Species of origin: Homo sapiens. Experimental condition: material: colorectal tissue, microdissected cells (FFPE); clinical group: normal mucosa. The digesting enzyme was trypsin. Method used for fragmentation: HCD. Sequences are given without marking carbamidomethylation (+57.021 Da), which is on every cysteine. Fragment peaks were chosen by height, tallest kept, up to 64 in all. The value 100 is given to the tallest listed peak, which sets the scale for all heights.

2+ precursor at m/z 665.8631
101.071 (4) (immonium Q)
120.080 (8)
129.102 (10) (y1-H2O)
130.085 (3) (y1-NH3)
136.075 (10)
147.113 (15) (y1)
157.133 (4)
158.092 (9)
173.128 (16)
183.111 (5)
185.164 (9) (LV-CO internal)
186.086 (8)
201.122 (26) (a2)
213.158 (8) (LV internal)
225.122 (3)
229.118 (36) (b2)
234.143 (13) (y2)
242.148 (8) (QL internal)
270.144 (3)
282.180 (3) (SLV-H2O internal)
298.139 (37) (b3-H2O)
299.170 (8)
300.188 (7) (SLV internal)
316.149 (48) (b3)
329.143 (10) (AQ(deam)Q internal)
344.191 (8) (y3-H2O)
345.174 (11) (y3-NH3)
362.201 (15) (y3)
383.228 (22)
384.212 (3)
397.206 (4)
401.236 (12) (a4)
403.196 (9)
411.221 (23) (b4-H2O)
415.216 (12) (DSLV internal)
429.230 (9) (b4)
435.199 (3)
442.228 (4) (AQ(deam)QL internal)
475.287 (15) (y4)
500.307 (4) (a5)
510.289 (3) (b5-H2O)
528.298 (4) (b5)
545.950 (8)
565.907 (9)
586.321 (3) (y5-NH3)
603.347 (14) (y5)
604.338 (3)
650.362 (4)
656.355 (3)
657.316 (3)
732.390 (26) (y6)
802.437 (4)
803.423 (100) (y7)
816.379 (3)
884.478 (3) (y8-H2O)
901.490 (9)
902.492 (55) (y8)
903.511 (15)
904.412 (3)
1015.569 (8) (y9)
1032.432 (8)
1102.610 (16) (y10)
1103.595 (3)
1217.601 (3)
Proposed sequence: LDSLVAQ(deam)QLQSK
Posterior probability: 95%
Not ruled out: LDSLVAQQ(deam)LQSK (confidence 5%)
These differ only in where the modification sits.
Calculated monoisotopic mass: 1329.7140 Da; Precursor mass error: -1.8 ppm; Bond coverage: 10 of 11; Organism: Homo sapiens; Measured neutral mass: 1329.712 Da; Stretches of unproven order: L1-D2